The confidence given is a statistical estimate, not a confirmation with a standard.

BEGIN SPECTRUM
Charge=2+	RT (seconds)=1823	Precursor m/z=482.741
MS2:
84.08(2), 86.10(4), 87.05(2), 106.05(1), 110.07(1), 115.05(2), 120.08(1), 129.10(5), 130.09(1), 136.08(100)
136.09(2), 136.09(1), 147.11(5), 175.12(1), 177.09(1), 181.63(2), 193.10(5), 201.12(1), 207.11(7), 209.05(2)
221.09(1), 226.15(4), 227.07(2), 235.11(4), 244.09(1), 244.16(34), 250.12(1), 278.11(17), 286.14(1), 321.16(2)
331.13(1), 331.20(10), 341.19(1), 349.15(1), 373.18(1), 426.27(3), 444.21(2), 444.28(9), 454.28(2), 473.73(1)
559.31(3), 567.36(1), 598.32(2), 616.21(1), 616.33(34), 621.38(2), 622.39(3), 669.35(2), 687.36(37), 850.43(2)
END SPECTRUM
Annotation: {"y1 +K": 147.11, "y2 +P": 244.16, "y3 +S": 331.20, "y4 +L": 444.28, "y5 +D": 559.31, "y6 +G": 616.33, "y7 +A": 687.36, "y8 +Y": 850.43, "b2 +GG": 115.05, "b3 +Y": 278.11, "b4 +A": 349.15, "y1-H2O": 129.10, "y1-NH3": 130.09, "y2-H2O": 226.15, "y4-H2O": 426.27, "y6-H2O": 598.32, "y7-H2O": 669.35, "a2": 87.05, "a3": 250.12, "a4": 321.16, "prec-H2O++": 473.73, "int(GY-CO)": 193.10, "int(LS)": 201.12, "int(YA-CO)": 207.11, "int(GY)": 221.09, "int(YA)": 235.11, "int(AGD)": 244.09, "int(GDL)": 286.14, "K-NH3 immonium": 84.08, "L/I immonium": 86.10, "Y immonium": 136.08}
Peptide: GGYAGDLSPK 99%
Modifications: none | Intensity explained: 92% | Cleavages seen: 8 of 9 | Observed mass: 963.467 Da | Specificity: one end was not made by the enzyme

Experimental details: The biological source of the sample is Arabidopsis thaliana. Conditions of this sample: genotype: DCS2 overexpression (YFP tag); treatment: immunoprecipitation bait DCS2 (YFP tag). Protease used: trypsin. MS/MS on Orbitrap Fusion, fragmentation by HCD.